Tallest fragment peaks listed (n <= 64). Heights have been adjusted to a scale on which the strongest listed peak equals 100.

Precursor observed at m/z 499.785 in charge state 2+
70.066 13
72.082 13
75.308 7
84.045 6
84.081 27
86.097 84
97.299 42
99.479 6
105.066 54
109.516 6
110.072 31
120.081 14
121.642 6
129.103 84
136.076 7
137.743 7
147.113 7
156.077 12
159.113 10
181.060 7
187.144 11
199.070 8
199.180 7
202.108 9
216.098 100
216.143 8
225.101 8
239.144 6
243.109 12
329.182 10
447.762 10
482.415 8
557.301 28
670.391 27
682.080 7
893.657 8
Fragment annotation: imm. V at 72.082 | imm. Q-NH3 at 84.045 | imm. K-NH3 at 84.081 | imm. L/I at 86.097 | imm. H at 110.072 | y(1)+ at 156.077 | b(2)-NH3+ at 199.070 | b(2)+ at 216.098 | y(2)-H2O+ at 225.101 | y(2)+ at 243.109 | b(3)+ at 329.182 | y(8)-NH3++ at 447.762 | y(5)+ at 557.301 | y(6)+ at 670.391
Putative peptide: SQILSVKSH (98%)
Formula: C43H75N13O14
Calculated mass: 997.5556 Da
Share of listed intensity explained: 53%
Measured neutral mass: 997.555 Da
Residues whose order the peaks leave open: S1-Q2, S5-K7

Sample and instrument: Protease used: trypsin. The instrument was Q Exactive.